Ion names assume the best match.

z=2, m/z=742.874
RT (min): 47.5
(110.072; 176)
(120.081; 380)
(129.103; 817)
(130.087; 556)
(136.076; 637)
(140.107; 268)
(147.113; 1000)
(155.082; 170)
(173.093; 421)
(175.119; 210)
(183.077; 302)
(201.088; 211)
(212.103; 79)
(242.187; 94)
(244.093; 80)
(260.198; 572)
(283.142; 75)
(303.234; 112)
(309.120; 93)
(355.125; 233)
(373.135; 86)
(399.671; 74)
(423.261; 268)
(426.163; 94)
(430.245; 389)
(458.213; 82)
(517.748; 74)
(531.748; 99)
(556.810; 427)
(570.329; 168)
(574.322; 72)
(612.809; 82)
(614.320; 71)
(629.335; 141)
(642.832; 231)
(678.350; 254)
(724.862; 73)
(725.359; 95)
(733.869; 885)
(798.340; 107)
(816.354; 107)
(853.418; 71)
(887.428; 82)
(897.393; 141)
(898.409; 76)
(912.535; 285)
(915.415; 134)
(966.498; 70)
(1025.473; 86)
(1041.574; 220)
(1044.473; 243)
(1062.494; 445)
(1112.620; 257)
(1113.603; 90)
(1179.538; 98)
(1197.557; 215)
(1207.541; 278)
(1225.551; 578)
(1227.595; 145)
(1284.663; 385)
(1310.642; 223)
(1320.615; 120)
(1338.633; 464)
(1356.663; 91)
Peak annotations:
- 147.11: y1 +K
- 260.20: y2 +L
- 423.26: y3 +Y
- 570.33: y4 +F
- 912.54: y7 +SRV
- 1041.57: y8 +E
- 1112.62: y9 +A
- 556.81: y9(2+)
- 614.32: y10(2+) +D
- 1284.66: y11 +G
- 642.83: y11(2+)
- 678.35: y12(2+) +A
- 201.09: b2 +EA
- 373.14: b4 +GD
- 816.35: b8
- 915.42: b9 +V
- 458.21: b9(2+)
- 1062.49: b10 +F
- 531.75: b10(2+)
- 1225.55: b11 +Y
- 1338.63: b12 +L
- 129.10: y1-H2O
- 130.09: y1-NH3
- 242.19: y2-H2O
- 183.08: b2-H2O
- 355.13: b4-H2O
- 426.16: b5-H2O
- 798.34: b8-H2O
- 399.67: b8-H2O(2+)
- 1044.47: b10-H2O
- 1207.54: b11-H2O
- 1320.62: b12-H2O
- 173.09: a2
- 887.43: a9
- 1197.56: a11
- 1310.64: a12
- 733.87: parent-H2O(2+)
- 244.09: AGD internal
- 120.08: imm(F)
- 136.08: imm(Y)
Best hit: EAGDAESRVFYLK
Confidence in the match: 0.99
Competing matches: -
PTMs: none
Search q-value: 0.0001
Taxon: Homo sapiens
Neutral mass: 1483.733 Da
Stretches of unproven order: S7-R8

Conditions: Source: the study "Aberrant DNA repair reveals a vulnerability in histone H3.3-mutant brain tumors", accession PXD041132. Sample from Homo sapiens. The sample: strain: U2OS; material: cells (histone gel bands from total extract). For digestion, trypsin was used. The peptide ions were fragmented by HCD; the mass spectrometer was Q Exactive HF.